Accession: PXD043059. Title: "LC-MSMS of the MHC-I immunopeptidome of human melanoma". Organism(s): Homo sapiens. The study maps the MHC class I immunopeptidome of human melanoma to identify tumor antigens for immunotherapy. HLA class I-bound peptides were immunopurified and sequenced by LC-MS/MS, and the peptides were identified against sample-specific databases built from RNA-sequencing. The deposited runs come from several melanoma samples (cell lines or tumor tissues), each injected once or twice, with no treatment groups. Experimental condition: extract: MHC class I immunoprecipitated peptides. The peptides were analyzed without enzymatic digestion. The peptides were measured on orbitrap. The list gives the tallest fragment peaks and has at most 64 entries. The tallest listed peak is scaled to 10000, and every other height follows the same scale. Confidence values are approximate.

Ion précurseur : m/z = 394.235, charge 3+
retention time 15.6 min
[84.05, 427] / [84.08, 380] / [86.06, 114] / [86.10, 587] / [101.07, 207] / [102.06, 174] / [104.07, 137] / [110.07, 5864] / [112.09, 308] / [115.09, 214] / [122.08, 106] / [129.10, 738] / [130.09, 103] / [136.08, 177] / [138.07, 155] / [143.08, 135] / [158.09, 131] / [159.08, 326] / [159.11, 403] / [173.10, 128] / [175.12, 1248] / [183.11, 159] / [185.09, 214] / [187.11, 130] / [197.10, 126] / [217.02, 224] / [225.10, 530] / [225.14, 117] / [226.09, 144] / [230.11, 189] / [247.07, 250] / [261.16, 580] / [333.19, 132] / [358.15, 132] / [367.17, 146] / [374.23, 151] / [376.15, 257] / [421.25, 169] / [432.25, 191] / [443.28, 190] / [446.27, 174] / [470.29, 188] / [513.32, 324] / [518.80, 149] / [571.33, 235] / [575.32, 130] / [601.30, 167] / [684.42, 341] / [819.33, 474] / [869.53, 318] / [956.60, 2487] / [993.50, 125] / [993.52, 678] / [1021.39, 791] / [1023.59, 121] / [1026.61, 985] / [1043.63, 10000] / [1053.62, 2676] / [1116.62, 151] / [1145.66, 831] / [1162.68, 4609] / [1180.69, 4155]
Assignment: HSAAILRKER
Certainty: 99%
PTMs: none
Chemical formula: C50H89N19O14
Calculated monoisotopic mass: 1179.6836 Da
Cleavages seen: 6 of 9
Protein match: Transcription factor Sp2 (SP2, Q02086)
Position in protein: 401-410
Protein's organism: Homo sapiens
Measured neutral mass: 1179.683 Da
Assignments: 84.05 immonium E-H2O, 84.08 immonium K-NH3, 86.10 immonium L/I, 102.06 immonium E, 110.07 immonium H, 112.09 immonium R-NH3, 115.09 int(AA-CO), 143.08 int(AA), 158.09 y1-NH3, 159.08 int(SA), 175.12 y1, 197.10 a2, 225.10 b2, 230.11 int(SAA), 367.17 b4, 432.25 y3, 443.28 y7 2+, 470.29 y8-NH3 2+, 513.32 y9-H2O 2+, 571.33 y4-NH3, 684.42 y5-NH3, 956.60 y8, 1026.61 y9-NH3, 1043.63 y9, 1180.69 precursor